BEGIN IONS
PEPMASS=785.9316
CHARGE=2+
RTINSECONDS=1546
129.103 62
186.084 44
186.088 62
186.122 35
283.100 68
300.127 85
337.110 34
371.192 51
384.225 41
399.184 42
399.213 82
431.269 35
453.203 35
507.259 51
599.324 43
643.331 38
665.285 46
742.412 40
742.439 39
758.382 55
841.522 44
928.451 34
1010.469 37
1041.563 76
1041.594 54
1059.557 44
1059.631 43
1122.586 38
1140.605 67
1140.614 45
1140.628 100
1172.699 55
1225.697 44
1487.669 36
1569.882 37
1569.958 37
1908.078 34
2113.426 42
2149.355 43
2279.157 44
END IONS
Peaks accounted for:
1059.557	y10
1172.699	y11 +I
186.088	b2 +GQ
300.127	b3 +N
399.213	b4 +V
1140.605	b11
1041.563	y10-18
283.100	b3-17
1122.586	b11-18
384.225	int NVIG
What it could be:
1) GQNVIGLKDSQIADI (0.90)
PTMs: none
Formula: C67H115N19O24
Calculated monoisotopic mass: 1569.8362 Da
Share of listed intensity explained: 32%
Cleavages seen: 5 of 14
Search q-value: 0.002
From protein: Syntenin-1 (SDCBP, O00560)
Residues: 243-257

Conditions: The biological material was derived from Homo sapiens. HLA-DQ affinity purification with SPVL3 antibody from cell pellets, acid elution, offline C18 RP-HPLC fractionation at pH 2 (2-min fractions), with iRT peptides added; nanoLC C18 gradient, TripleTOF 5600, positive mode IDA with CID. The sample: run type: fraction series; strain: IHW09063; material: HLA-homozygous B lymphoblastoid cells; medium: RPMI with 15% fetal bovine serum and sodium pyruvate; extract: HLA-DQ-bound peptides (SPVL3 antibody affinity eluate); fraction: RP-HPLC fraction 22. Note that the peptides were measured with no protease digestion. Instrument = TripleTOF 5600.